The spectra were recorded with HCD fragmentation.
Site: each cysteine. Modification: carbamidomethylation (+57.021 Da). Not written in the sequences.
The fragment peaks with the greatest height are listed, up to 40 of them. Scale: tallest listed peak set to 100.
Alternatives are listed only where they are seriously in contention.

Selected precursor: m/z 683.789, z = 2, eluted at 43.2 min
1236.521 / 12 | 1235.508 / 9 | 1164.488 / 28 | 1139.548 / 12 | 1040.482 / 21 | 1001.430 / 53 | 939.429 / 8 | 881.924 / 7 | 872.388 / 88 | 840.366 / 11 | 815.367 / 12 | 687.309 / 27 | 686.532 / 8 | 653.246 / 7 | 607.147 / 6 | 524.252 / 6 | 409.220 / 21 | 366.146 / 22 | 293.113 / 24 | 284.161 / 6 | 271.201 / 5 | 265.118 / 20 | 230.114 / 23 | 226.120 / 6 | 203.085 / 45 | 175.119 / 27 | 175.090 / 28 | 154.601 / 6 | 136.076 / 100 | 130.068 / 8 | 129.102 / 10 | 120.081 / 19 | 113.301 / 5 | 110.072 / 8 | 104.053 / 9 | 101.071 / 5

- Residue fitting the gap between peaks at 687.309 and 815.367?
  Peak-to-peak difference 128.058; matches glutamine (Q), residue mass 128.059.

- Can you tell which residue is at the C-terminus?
  That is arginine (R).

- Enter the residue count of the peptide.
  11 residues in total.

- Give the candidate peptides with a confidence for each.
  MAYEGQYDAYR
Confidence in the match: 0.99
Lower-ranked matches: -

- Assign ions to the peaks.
  imm. Y (136.08); y7 (872.39); y8 (1001.43); b2 (203.09); y9 (1164.49); a2 (175.09); y1 (175.12); y5 (687.31); YE internal (293.11); b3 (366.15); y3 (409.22); YE-28 internal (265.12); y6 (815.37); y10 iso1 (1236.52); imm. M (104.05); y10 (1235.51); y4 (524.25); imm. Q (101.07)